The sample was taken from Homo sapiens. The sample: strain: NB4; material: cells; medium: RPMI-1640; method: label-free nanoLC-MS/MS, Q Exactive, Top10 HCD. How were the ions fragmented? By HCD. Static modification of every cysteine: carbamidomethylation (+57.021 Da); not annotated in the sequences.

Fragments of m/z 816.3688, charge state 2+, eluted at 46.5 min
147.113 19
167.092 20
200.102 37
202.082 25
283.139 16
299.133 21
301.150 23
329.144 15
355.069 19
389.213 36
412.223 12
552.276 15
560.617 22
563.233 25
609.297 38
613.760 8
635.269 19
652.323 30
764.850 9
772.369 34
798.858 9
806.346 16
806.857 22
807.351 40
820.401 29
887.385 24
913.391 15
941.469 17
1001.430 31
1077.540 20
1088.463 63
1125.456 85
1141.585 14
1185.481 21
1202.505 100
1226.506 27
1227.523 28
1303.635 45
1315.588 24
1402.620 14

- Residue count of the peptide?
  Residues: 16.

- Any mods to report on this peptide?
  Modifications to report: none.

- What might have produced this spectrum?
  AGTSLNSNDYGYGGQK
How sure: 0.99

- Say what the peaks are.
  147.113: y1 +K; 389.213: y4 +GGQ; 552.276: y5 +Y; 609.297: y6 +G; 887.385: y8 +DY; 1001.430: y9 +N; 1088.463: y10 +S; 1202.505: y11 +N; 1315.588: y12 +L; 1402.620: y13 +S; 1185.481: y11-NH3; 299.133: b4-H2O; 202.082: internal NS

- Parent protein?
  Far upstream element-binding protein 1 (FUBP1, Q96AE4), residues 49 to 64.

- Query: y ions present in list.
  y1, y4, y5, y6, y8, y9, y10, y11, y12 and y13.

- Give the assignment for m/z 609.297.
  At m/z 609.297 the ion is y6, which denotes the last 6 residues (GYGGQK), charge 1+.